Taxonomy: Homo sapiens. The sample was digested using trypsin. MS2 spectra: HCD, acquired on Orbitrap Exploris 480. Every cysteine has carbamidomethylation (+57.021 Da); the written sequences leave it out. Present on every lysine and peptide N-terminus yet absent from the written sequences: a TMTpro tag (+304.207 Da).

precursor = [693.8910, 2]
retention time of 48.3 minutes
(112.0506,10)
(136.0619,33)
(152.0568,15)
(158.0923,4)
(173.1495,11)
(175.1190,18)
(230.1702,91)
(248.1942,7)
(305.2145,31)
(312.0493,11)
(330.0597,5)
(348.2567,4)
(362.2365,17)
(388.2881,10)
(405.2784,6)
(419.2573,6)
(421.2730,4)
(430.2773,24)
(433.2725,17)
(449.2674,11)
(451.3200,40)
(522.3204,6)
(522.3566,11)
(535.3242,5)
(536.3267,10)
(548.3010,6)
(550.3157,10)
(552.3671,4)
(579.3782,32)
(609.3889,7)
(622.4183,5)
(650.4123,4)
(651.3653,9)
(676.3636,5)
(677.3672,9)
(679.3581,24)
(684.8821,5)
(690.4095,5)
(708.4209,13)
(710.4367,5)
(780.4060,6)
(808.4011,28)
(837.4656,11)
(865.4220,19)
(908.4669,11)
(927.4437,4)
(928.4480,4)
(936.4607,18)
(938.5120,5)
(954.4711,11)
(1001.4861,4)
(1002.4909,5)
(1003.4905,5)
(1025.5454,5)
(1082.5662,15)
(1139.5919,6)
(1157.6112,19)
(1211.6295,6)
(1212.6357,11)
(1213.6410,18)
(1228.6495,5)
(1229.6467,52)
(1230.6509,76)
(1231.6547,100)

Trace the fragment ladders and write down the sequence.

Precursor m/z = 693.8910, charge = 2+, neutral mass = 1385.767 Da.

y series read C-terminus first; origin at water plus a proton (19.018):
y1 451.3200: +432.3022 = K(+304.21)
y2 522.3566: +71.0366 = A
y3 579.3782: +57.0216 = G
y4 708.4209: +129.0427 = E
y5 837.4656: +129.0447 = E
y6 938.5120: +101.0464 = T
y7 1025.5454: +87.0334 = S
Last y ion to MH+: 361.23 = G with the terminal +304.21

For the b series, read from the N-terminus and start from a proton (1.007):
b1 362.2365: +361.2292 = G with the terminal +304.21
b2 449.2674: +87.0309 = S
b3 550.3157: +101.0483 = T
b4 679.3581: +129.0424 = E
b5 808.4011: +129.0430 = E
b6 865.4220: +57.0209 = G
b7 936.4607: +71.0387 = A
Gap from the last b ion to MH+ - H2O: 432.30 = K(+304.21)

The sequence assigned to this spectrum is GSTEEGAK, and its computed mass is 1385.765 Da.

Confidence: 99%
Marked peaks: 451.3200 (y1); 522.3566 (y2); 579.3782 (y3); 708.4209 (y4); 837.4656 (y5); 938.5120 (y6); 1025.5454 (y7); 362.2365 (b1); 449.2674 (b2); 550.3157 (b3); 679.3581 (b4); 808.4011 (b5); 865.4220 (b6); 936.4607 (b7); 690.4095 (y4-H2O); 421.2730 (a2); 522.3204 (a3); 651.3653 (a4); 780.4060 (a5); 908.4669 (a7); 684.8821 (parent-H2O^2); 305.2145 (tag ion)